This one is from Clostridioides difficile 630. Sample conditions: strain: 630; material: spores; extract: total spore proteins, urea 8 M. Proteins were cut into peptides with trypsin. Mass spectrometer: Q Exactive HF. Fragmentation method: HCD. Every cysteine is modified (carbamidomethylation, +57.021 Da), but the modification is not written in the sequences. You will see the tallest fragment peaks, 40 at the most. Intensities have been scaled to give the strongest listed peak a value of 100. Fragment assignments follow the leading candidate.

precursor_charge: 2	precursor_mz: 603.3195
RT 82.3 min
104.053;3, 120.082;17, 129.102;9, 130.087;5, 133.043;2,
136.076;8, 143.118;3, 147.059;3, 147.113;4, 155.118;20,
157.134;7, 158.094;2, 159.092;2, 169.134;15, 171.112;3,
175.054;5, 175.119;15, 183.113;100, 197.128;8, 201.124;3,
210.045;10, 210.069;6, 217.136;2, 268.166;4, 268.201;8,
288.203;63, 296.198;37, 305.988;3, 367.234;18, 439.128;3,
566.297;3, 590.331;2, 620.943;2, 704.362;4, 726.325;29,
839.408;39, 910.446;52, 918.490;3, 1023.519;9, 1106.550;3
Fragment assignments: 183.113 b2, 288.203 y2, 910.446 y7, 839.408 y6, 296.198 b3, 726.325 y5, 155.118 a2, 367.234 b4, 175.119 y1, 1023.519 y8, 268.201 a3, 136.076 immonium Y, 439.128 int CYD, 566.297 y4, 143.118 int GI-CO, 171.112 int GI, 158.094 y1-NH3, 133.043 immonium C(cam)
Sequence: [+26.0157]-VGIAICYDIR
Reliability: very likely
Intensity explained: 78%; Cleavages seen: 7 of 9; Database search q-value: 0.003; Precursor neutral mass: 1204.624 Da